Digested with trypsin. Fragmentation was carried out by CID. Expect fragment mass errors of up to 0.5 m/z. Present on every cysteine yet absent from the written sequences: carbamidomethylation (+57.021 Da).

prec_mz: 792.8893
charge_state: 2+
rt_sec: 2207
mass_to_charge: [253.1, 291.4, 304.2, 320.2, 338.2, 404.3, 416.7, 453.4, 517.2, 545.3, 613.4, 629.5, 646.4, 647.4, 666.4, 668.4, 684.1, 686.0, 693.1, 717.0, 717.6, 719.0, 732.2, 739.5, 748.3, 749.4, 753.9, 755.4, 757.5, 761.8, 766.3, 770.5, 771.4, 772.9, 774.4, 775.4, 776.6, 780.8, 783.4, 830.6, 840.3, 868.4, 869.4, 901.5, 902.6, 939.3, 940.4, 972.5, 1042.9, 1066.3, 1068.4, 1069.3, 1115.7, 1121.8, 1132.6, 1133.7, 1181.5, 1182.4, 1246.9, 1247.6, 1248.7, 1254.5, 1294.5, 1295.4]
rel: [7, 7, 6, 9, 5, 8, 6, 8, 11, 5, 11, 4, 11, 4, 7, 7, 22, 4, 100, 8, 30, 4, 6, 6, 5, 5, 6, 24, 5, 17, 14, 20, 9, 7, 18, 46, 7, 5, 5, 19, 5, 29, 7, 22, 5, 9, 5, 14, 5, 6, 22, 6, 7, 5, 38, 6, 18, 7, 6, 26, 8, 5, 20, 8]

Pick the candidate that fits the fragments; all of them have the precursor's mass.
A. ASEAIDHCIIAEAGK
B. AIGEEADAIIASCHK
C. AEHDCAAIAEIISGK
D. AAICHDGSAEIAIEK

C, namely AEHDCAAIAEIISGK. How many b and y ions does each candidate match? 4 for A, 2 for B, 22 for C and 4 for D.

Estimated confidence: 0.99
Annotation: 693.1 y13++, 1132.6 y11, 717.6 y7, 868.4 b8, 1247.6 y12, 755.4 b7, 1068.4 b10, 684.1 b6, 901.5 y9, 1294.5 b12, 830.6 y8, 1181.5 b11, 972.5 y10, 646.4 y6, 613.4 b5, 517.2 y5, 939.3 b9, 320.2 b3-H2O, 453.4 b4, 1248.7 y12 13C, 1295.4 b12 13C, 404.3 y4, 1182.4 b11 13C, 666.4 b6-H2O, 869.4 b8 13C, 1069.3 b10 13C, 1133.7 y11 13C, 902.6 y9 13C, 757.5 y14++, 338.2 b3, 840.3 a8, 940.4 b9 13C, 647.4 y6 13C